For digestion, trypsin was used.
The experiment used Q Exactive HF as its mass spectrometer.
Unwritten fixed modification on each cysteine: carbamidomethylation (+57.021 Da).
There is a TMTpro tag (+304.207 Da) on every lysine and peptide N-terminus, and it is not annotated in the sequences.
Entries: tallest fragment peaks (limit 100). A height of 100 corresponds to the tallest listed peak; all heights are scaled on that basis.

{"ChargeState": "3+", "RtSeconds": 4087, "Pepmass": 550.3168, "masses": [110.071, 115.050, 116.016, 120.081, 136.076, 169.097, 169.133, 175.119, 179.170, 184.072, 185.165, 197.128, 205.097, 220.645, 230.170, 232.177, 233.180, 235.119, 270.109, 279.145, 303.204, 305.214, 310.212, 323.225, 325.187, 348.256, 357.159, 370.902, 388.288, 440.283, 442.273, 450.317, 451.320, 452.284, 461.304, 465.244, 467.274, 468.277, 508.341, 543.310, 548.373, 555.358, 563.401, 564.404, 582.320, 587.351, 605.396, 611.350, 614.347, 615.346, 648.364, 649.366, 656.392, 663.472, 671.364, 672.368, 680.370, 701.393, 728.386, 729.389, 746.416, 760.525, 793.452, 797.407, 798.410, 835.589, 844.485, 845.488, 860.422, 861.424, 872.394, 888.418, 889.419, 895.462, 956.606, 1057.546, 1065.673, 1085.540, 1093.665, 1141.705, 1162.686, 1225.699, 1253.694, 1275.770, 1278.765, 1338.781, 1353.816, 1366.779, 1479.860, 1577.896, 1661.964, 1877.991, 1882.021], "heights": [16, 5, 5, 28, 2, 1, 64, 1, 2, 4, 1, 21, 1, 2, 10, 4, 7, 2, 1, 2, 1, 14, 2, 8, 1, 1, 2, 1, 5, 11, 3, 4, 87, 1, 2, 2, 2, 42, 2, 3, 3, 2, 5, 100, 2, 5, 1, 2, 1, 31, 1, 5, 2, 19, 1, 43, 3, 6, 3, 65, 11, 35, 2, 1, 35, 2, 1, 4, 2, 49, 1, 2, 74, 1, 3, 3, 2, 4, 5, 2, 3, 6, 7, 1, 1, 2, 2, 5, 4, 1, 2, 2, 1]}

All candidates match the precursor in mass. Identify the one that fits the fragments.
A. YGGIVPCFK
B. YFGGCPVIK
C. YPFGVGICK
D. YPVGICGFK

Select B (YFGGCPVIK).

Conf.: 0.99
Marked peaks:
451.320,y1
564.404,y2
663.472,y3
760.525,y4
468.277,b1
615.346,b2
672.368,b3
729.389,b4
889.419,b5
1085.540,b7
440.283,a1
587.351,a2
701.393,a4
861.424,a5
1057.546,a7
115.050,int(GG)
169.133,int(PV-CO)
197.128,int(PV)
205.097,int(FG)
310.212,int(PVI)
357.159,int(CPV)
120.081,imm. F
136.076,imm. Y
305.214,intact tag